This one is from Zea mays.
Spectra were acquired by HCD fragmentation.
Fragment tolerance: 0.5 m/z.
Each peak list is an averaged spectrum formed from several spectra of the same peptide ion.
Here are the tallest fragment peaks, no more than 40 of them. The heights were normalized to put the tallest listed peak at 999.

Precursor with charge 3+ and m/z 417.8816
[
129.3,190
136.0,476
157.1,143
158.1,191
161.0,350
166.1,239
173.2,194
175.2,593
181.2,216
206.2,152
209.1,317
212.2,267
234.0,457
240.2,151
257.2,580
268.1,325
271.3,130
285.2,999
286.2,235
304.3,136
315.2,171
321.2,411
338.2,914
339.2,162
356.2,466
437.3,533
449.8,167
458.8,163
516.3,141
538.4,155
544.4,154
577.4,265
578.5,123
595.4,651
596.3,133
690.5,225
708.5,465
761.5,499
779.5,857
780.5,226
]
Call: GMFHALGTVYR (very strong, 99%)
Molecular formula: C57H86N16O14S | Explained intensity: 49% | Backbone bonds with an ion: 8 of 10 | Residues whose order the peaks leave open: G1-F3
Annotated peaks: 136.0 immonium Y | 157.1 y1-H2O | 161.0 a2 | 175.2 y1 | 338.2 y2 | 437.3 y3 | 458.8 y8²⁺ | 538.4 y4 | 544.4 b5 | 577.4 y5-H2O | 578.5 y5-H2O+i | 595.4 y5 | 596.3 y5+i | 690.5 y6-H2O | 708.5 y6 | 779.5 y7 | 780.5 y7+i